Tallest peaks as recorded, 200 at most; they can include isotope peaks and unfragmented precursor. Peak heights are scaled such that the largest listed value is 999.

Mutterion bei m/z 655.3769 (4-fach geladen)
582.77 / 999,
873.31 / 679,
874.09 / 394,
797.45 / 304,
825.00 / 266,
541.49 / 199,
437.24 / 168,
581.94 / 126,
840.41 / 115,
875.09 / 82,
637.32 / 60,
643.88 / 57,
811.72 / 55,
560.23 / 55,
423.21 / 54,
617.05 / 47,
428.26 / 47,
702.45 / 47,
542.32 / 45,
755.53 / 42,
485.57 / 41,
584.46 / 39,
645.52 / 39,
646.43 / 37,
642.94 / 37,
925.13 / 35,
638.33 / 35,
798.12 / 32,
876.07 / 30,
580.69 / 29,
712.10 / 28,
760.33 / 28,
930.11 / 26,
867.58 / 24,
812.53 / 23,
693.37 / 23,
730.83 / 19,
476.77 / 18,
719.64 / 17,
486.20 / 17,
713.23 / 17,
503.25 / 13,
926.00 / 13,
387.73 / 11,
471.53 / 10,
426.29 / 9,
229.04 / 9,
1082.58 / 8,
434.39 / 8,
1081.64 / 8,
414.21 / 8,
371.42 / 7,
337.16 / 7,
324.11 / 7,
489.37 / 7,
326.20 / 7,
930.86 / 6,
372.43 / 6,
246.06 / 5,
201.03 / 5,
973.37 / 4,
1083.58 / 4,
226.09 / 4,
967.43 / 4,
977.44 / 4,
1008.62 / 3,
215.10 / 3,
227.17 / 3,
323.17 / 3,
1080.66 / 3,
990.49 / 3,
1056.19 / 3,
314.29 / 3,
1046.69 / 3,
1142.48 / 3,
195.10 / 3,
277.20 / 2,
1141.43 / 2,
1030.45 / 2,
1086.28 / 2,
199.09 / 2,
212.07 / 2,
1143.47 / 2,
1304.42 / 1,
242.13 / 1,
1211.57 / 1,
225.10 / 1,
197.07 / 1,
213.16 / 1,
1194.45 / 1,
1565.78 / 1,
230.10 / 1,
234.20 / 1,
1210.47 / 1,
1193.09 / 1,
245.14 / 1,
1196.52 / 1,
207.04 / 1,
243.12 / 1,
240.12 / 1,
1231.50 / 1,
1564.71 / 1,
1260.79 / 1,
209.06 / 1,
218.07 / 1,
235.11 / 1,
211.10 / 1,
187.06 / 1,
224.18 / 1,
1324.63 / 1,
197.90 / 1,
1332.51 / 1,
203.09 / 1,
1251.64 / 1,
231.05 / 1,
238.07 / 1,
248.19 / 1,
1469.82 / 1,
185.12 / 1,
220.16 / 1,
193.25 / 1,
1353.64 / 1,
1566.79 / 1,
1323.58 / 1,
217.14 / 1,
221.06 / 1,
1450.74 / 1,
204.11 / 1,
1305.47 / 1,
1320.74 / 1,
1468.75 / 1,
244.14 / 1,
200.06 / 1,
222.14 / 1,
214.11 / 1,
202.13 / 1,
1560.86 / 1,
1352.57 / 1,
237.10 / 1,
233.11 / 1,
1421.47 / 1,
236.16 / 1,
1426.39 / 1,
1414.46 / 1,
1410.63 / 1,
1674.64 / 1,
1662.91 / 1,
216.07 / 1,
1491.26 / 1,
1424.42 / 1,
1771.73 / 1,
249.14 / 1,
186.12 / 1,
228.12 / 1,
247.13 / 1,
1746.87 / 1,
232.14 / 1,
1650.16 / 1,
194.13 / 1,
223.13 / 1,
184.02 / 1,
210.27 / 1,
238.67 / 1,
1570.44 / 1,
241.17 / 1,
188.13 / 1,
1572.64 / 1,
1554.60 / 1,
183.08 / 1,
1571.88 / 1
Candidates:
* VEGR[Label:13C(6)]PGASLPPLDLQALEK[Label:2H(4)]ELVDR[Label:13C(6)] | very likely, 90%
Modifications: a heavy SILAC label on R4, a SILAC label on K19 and a heavy SILAC label on R24 | Monoisotopic mass: 2617.4780 Da | Precursor mass error: +0.2 ppm | Matched intensity: 65% | Backbone bonds with an ion: 7 of 23 | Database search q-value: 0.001 | Source protein: Pyruvate carboxylase, mitochondrial (PC, P11498) | Residues: 974-997 | Neutral mass: 2617.478 Da
Fragment assignments: b9++ 437.24, y9++ 541.49, b12-H2O++ 581.94, y15+++ 582.77, b6-H2O+ 584.46, y5+ 637.32, a7+ 645.52, b8+ 760.33, y22+++ 797.45, y14++ 825.00, y23+++ 840.41, y15++ or b9+ 873.31, y16++ 930.11

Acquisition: The sample derives from Homo sapiens. Sample details: strain: 293T; material: cell lysate; extract: streptavidin affinity purification. Proteins were subjected to digestion with trypsin. Measured on LTQ Orbitrap Velos. The fragment scans are low resolution (about ±0.5 m/z).